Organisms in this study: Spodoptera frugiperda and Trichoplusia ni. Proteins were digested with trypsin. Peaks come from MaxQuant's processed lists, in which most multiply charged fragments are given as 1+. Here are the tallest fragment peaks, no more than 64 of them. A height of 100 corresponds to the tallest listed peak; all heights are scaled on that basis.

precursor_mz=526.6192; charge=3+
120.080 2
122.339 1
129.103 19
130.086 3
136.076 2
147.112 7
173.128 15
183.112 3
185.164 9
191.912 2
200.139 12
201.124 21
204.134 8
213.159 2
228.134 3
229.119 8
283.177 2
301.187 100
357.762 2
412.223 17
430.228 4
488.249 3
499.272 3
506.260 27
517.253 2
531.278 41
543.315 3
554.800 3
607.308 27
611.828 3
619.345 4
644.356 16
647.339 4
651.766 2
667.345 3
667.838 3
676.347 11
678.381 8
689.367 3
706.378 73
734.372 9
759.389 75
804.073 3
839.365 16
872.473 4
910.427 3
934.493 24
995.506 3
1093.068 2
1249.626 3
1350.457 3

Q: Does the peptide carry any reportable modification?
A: Negative.

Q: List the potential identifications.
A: SIKYDVIDITEPGK - firm, 99%

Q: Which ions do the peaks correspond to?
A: 301.19 y(3)+, 759.39 y(7)+, 706.38 b(6)+, 531.28 y(5)+, 506.26 int. KYDV, 607.31 b(5)+, 934.49 b(8)+, 201.12 b(2)+, 129.10 y(1)-H2O+, 412.22 y(4)-H2O+, 644.36 y(6)+, 173.13 a(2)+, 185.16 int. VI-CO, 678.38 a(6)+, 204.13 y(2)+, 229.12 int. ID, 147.11 y(1)+, 872.47 y(8)+, 430.23 y(4)+, 183.11 b(2)-H2O+, 130.09 y(1)-NH3+, 689.37 y(12)++, 1249.63 y(11)+, 283.18 y(3)-H2O+, 213.16 int. VI, 136.08 Y immonium

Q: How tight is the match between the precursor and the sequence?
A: Error in ppm: +0.6 (calculated m/z 526.6189).

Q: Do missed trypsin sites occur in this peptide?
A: Yes; the enzyme missed 1, after K3.

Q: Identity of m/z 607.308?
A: The peak at m/z 607.308 is the ion b(5)+, which here means the first 5 residues (SIKYD), charge 1+.

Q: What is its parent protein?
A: SH3 domain-binding glutamic acid-rich protein homolog (LOC113495051, A0A7E5VMD0, Trichoplusia ni), residues 31 to 44.